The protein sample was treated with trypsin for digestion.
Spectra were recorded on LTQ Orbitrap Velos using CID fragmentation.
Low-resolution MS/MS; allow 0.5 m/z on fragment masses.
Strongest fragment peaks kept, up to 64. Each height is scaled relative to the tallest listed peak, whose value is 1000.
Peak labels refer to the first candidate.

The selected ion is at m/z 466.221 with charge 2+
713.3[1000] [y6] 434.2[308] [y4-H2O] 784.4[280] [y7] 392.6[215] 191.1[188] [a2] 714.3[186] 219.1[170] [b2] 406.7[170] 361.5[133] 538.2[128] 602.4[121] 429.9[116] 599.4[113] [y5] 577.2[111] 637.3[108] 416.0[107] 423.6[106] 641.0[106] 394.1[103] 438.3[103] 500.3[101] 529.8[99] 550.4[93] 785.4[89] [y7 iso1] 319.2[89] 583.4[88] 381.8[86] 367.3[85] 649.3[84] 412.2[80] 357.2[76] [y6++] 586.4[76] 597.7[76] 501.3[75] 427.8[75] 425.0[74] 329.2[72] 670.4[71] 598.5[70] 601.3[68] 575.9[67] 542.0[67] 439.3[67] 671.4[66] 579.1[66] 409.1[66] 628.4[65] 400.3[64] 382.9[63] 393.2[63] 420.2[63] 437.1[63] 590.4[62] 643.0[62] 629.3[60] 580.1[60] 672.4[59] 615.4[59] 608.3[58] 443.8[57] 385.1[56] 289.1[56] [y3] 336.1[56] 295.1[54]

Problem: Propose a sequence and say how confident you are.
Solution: FANM(+15.99)YAAK
Probability: 0.99

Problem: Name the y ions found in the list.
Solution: y3, y5, y6 and y7.

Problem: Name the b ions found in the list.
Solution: b2.

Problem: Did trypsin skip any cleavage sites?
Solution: It has none.

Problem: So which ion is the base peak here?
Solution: m/z 713.3 corresponds to y6, i.e. the last 6 residues (NMYAAK), charge 1+.